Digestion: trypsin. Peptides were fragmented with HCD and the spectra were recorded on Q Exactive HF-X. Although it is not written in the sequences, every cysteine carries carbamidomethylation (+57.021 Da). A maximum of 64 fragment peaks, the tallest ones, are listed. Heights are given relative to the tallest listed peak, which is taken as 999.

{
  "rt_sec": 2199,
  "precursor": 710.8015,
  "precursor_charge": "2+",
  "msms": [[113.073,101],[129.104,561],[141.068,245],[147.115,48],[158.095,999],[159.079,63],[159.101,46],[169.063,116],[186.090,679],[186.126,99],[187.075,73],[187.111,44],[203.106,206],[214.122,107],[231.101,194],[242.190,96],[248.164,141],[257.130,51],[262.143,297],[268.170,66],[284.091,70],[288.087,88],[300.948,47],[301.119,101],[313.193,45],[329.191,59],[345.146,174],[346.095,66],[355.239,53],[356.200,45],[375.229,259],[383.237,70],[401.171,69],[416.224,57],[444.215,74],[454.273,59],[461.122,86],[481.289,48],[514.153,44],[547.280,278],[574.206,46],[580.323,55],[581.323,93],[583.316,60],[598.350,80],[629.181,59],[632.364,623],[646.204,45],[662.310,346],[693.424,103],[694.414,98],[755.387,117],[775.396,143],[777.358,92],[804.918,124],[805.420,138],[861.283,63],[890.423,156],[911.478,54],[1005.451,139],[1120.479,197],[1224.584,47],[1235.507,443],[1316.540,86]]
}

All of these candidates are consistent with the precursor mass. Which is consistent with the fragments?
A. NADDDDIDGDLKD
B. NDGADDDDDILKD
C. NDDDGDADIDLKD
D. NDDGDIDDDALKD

Choice A, NADDDDIDGDLKD.

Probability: 99%
Peak labels:
158.095	a2
159.079	int. AD-CO
169.063	b2-NH3
186.090	b2
187.075	int. AD
242.190	int. LK
262.143	y2
284.091	b3-NH3
288.087	int. DGD
301.119	b3
346.095	int. DDD
375.229	y3
401.171	int. DIDG
461.122	int. DDDD
514.153	b5-NH3
547.280	y5
629.181	b6-NH3
646.204	b6
662.310	y6
775.396	y7
890.423	y8
1005.451	y9
1120.479	y10
1235.507	y11